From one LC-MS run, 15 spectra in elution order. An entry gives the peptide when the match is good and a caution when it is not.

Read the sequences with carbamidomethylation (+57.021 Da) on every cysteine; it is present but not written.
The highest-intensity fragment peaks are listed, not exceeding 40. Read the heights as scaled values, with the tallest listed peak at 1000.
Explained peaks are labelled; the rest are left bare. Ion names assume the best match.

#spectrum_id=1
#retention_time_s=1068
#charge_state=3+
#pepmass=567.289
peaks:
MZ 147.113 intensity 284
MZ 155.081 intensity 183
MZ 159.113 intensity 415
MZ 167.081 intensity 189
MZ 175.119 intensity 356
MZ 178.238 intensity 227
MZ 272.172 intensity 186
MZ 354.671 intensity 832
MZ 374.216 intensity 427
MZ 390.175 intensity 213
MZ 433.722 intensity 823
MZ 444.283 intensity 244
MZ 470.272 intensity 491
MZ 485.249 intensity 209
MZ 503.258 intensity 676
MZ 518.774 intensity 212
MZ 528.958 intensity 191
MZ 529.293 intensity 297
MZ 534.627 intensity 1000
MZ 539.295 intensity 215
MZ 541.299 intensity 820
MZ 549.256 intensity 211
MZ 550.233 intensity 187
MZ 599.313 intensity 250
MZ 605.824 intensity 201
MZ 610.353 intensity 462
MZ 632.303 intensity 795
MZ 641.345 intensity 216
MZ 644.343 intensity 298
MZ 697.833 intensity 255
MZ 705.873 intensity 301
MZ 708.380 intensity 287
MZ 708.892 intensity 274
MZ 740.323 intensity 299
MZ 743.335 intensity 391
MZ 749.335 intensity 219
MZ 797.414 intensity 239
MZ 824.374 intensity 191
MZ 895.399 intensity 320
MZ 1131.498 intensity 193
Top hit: no peptide assigned

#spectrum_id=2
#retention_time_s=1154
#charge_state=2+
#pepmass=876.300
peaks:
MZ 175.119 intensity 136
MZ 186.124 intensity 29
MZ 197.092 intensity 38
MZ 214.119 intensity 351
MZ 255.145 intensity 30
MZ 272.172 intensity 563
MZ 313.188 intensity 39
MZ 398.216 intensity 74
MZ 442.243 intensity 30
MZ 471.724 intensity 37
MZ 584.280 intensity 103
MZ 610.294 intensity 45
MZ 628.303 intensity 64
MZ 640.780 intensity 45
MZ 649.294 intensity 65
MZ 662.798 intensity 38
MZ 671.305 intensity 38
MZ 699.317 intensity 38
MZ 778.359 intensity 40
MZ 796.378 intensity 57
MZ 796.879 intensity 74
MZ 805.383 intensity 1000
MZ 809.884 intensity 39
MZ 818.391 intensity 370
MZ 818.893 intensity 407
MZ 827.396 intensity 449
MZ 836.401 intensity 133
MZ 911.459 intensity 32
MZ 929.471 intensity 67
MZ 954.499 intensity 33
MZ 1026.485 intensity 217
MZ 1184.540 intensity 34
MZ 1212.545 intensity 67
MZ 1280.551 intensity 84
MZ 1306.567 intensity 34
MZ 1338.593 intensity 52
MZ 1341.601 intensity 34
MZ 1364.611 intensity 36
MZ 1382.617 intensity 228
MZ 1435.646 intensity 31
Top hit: unidentified

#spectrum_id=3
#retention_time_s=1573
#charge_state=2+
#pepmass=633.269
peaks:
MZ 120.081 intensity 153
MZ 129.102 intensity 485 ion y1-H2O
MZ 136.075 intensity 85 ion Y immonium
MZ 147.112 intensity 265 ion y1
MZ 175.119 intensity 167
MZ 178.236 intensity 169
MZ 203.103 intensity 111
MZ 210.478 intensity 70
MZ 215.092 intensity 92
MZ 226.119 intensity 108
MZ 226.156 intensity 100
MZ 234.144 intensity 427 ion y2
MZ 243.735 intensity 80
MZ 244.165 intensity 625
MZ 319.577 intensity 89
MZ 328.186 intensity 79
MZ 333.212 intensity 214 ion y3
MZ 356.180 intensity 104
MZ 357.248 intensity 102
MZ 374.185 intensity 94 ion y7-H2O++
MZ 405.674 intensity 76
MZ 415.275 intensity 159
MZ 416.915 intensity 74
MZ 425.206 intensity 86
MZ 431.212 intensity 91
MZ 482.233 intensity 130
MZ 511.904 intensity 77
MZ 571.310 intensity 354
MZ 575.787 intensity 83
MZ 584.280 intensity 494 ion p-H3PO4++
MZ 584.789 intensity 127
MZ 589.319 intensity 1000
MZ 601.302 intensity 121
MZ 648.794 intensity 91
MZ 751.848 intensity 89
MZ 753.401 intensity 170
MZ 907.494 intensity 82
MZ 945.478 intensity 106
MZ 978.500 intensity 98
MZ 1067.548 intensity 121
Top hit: KY[Phospho]ESEESVSK
Reliability: unlikely, 20%
Alternative assignments: KYES[Phospho]EESVSK (unlikely, 20%); KYESEES[Phospho]VSK (unlikely, 10%)

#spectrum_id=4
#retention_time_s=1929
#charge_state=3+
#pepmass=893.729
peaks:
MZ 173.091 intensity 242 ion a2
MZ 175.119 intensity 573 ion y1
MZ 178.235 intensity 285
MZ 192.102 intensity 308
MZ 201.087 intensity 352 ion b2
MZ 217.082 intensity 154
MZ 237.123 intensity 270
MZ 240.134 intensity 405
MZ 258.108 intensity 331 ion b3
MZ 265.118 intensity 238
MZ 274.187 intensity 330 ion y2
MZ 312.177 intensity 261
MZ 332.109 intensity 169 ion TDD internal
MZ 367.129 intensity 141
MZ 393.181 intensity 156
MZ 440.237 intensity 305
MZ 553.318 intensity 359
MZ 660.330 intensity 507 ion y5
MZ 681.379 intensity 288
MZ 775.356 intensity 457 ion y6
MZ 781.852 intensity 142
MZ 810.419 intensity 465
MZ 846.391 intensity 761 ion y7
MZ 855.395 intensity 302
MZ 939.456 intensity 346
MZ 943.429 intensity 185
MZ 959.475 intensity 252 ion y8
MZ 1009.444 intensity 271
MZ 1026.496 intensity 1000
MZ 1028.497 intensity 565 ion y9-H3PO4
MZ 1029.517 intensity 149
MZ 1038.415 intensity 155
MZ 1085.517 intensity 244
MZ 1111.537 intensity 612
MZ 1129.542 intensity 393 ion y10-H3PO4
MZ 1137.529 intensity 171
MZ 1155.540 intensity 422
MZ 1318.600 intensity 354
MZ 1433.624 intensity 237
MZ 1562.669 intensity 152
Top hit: AEGYEKTDDVSEKTS[Phospho]LADQEEVR
Reliability: probable, 85%
Molecular formula: C107H172N29O49P | Species: Mus musculus

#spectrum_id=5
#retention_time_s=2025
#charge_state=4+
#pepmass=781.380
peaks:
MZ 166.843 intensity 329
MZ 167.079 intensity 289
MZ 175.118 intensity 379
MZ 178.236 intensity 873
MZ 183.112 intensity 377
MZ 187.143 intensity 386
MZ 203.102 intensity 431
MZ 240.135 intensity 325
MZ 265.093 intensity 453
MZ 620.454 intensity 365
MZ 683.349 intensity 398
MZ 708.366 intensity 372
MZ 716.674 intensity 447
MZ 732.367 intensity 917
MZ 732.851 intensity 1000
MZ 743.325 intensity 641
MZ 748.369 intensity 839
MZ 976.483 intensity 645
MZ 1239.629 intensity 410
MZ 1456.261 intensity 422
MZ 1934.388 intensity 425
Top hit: unassigned

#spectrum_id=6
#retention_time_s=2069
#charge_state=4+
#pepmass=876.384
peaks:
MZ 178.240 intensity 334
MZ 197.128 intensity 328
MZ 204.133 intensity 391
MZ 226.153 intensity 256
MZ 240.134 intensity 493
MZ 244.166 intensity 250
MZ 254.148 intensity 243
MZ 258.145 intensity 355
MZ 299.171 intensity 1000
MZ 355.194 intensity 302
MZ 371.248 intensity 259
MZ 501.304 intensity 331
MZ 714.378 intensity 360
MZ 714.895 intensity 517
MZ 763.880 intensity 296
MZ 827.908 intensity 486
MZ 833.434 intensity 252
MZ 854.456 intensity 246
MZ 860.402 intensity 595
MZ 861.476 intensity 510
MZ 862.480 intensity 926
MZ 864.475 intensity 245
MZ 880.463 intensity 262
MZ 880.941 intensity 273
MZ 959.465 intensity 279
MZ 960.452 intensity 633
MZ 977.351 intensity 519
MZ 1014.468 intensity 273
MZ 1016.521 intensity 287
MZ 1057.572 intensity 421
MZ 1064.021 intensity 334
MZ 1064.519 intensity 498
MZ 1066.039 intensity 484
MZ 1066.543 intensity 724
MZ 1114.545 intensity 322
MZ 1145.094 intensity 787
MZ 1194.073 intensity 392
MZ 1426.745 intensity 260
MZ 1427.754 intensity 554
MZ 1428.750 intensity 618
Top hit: no confident match

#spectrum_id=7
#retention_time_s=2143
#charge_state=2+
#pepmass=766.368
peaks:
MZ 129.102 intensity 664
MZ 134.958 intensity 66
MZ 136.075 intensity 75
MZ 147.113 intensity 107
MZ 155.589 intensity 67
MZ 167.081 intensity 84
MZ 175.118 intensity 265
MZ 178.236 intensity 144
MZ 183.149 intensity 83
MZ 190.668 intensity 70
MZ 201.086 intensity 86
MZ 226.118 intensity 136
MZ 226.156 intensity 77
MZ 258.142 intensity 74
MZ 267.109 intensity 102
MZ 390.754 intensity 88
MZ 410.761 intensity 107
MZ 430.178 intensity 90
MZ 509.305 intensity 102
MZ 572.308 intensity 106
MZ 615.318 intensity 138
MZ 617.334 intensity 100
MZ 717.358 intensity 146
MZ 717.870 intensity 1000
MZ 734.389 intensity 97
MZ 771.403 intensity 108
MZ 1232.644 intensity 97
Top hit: unknown

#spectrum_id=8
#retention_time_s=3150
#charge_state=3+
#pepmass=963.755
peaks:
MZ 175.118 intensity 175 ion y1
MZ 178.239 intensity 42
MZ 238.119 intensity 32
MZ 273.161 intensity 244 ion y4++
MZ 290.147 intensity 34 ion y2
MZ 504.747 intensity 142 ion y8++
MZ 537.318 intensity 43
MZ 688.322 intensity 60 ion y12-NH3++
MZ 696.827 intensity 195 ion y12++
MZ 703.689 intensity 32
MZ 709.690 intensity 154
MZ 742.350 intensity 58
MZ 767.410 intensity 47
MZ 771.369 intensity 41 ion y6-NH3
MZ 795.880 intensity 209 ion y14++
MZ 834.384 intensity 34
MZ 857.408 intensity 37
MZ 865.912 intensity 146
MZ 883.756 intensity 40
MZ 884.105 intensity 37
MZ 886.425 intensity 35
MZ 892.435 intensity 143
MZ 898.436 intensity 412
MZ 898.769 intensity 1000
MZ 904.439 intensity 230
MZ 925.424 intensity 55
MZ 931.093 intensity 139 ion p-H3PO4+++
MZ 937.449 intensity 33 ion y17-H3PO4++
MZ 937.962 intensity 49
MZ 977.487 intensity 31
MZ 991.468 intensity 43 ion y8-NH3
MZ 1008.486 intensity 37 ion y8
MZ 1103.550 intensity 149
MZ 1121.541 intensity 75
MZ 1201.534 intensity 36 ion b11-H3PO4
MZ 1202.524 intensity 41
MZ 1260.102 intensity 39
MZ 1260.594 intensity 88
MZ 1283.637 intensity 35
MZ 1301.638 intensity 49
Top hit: [Gln->pyro-Glu]-QSLGES[Phospho]PRTLS[Phospho]PTPSAEGYQDVRDR
Reliability: possible, 45%
Alternative assignments: [Gln->pyro-Glu]-QS[Phospho]LGESPRTLS[Phospho]PTPSAEGYQDVRDR (unlikely, 25%); [Gln->pyro-Glu]-QSLGES[Phospho]PRT[Phospho]LSPTPSAEGYQDVRDR (unlikely, 5%)

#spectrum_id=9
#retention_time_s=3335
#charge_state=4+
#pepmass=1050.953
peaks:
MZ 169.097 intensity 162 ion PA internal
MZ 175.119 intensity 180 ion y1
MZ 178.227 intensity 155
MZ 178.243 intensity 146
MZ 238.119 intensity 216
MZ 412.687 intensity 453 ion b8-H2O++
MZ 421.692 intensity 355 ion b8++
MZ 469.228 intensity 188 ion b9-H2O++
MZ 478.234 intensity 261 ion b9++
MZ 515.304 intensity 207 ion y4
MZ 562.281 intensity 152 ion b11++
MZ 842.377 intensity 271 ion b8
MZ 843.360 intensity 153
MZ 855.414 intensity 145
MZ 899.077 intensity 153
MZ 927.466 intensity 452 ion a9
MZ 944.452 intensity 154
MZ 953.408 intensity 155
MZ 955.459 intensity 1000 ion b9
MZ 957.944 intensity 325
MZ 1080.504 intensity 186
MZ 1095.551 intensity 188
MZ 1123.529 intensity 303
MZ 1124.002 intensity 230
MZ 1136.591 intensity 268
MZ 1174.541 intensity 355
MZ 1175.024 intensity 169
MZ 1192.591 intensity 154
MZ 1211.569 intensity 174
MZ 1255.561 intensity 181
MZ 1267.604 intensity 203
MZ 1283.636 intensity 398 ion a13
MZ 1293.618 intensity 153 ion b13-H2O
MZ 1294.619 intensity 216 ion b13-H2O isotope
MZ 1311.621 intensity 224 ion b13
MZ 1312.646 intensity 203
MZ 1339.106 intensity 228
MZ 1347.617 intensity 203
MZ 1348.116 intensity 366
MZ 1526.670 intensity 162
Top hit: SRGEHSSTLPASTPS[Phospho]YTSGTSPTSLSSLEEDSDSS[Phospho]PSRR
Reliability: unlikely, 20%
Alternative assignments: SRGEHSSTLPASTPS[Phospho]YTSGTS[Phospho]PTSLSSLEEDSDSSPSRR (unlikely, 5%)

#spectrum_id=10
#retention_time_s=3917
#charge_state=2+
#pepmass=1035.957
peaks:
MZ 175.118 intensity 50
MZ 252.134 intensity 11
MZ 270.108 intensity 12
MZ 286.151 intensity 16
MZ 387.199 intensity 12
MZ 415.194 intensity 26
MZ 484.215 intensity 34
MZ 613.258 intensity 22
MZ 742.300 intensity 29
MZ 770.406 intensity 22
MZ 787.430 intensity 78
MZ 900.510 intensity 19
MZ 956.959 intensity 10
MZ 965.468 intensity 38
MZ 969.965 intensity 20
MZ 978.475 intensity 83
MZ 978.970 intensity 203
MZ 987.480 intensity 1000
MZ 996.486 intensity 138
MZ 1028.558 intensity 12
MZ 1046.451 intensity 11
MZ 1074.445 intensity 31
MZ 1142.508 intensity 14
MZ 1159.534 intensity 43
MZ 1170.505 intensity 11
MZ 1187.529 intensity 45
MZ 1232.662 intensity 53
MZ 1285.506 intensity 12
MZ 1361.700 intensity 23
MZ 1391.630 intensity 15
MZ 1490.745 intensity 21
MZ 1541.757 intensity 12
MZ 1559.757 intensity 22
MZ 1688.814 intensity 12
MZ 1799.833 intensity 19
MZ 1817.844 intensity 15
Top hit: not identified

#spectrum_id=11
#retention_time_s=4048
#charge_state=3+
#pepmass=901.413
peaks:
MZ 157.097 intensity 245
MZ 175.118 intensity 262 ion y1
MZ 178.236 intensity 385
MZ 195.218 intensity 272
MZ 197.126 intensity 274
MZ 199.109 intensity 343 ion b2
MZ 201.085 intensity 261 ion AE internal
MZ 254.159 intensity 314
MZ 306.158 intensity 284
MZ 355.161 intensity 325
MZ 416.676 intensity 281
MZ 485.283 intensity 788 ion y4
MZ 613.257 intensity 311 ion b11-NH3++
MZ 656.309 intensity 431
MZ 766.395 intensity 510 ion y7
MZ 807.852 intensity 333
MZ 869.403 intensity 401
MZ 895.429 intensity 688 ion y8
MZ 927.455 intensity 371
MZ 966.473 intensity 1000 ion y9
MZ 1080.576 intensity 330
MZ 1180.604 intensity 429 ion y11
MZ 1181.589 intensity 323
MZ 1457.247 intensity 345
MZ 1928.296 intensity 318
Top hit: TPSELHNDNFSLS[Phospho]TIAEGSHPNVR
Reliability: unlikely, 35%
Alternative assignments: TPSELHNDNFS[Phospho]LSTIAEGSHPNVR (unlikely, 25%); TPS[Phospho]ELHNDNFSLSTIAEGSHPNVR (unlikely, 20%)
Species: Mus musculus

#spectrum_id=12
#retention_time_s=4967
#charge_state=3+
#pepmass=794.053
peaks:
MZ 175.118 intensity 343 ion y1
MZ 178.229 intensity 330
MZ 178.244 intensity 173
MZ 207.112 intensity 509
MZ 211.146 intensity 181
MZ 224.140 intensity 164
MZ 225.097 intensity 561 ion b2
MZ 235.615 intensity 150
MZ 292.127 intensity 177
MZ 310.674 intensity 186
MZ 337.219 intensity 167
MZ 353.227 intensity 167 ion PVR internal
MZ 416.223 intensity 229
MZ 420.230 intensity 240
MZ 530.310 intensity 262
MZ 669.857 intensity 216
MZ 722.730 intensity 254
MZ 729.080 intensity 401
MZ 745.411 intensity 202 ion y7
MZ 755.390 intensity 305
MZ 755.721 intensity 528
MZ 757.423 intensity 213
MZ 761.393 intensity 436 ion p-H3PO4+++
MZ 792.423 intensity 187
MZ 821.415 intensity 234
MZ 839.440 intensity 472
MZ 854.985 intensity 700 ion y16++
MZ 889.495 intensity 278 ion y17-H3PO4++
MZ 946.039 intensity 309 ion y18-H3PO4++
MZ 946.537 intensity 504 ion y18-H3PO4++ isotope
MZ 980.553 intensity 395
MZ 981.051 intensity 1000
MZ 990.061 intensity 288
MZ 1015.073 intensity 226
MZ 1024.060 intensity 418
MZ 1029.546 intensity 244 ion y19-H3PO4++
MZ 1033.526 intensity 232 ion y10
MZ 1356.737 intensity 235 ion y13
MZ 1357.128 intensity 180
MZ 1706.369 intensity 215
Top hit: HSS[Phospho]IS[Phospho]PVRLPLNSSLGAELSR
Reliability: probable, 90%
Molecular formula: C95H164N30O37P2 | Species: Mus musculus

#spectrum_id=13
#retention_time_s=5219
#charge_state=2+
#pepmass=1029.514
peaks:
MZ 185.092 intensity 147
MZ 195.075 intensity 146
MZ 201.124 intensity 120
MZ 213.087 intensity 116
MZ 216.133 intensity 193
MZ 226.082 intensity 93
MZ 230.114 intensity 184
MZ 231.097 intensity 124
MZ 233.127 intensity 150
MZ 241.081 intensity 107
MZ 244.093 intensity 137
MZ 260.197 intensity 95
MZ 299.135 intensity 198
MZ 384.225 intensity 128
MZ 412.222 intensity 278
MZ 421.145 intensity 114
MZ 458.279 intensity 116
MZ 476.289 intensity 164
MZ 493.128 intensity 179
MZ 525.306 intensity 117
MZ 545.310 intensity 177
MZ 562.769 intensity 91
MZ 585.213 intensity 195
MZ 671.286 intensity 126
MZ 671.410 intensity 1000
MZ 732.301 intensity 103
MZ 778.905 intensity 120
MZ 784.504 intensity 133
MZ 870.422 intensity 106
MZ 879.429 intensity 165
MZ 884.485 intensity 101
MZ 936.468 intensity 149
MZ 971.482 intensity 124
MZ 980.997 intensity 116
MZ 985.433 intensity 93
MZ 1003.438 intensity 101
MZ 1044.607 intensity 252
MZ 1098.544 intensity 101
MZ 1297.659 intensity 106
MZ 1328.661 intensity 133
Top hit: no reliable match

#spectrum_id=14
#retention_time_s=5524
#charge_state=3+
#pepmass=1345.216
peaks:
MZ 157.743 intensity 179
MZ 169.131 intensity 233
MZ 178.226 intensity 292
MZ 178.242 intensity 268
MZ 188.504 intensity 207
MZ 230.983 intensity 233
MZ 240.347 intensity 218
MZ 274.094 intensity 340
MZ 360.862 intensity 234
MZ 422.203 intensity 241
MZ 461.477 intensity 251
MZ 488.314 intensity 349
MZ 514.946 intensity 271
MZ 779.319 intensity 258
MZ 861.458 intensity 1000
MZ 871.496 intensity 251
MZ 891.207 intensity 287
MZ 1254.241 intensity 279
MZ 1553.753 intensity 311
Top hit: unassigned

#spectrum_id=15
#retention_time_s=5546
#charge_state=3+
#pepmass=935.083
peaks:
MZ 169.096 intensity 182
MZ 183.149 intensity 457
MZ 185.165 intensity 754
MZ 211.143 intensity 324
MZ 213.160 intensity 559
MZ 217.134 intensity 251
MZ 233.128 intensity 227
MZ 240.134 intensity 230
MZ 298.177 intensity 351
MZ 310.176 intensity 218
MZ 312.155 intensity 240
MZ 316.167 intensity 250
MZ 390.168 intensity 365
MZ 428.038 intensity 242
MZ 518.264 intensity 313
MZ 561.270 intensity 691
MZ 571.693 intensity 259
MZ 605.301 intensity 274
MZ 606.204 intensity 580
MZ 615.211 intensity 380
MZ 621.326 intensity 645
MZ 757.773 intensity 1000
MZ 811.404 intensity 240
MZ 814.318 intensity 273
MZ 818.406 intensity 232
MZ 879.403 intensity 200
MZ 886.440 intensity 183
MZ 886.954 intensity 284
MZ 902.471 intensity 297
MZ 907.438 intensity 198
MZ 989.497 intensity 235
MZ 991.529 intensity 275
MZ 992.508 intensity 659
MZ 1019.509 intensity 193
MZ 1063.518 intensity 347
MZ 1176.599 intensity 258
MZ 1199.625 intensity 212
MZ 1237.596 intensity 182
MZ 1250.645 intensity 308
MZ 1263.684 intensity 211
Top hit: unknown

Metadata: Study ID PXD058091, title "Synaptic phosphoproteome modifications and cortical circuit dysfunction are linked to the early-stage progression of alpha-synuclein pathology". The sample was obtained from Mus musculus. Cortex homogenized in ammonium bicarbonate with inhibitors, acetone precipitated, reduced/alkylated (iodoethanol), barocycler trypsin digestion, C18 desalting, PolyMAC phosphopeptide enrichment; nanoLC C18 160-min gradient, Orbitrap Fusion Lumos DDA HCD. The sample: strain: C57; material: sensorimotor cortex homogenate; treatment: alpha-synuclein preformed fibrils; time: 3 months post-injection; extract: phosphopeptide enrichment (PolyMAC). Digestion protease: trypsin. Precursors were fragmented using HCD; instrument: Orbitrap Fusion Lumos.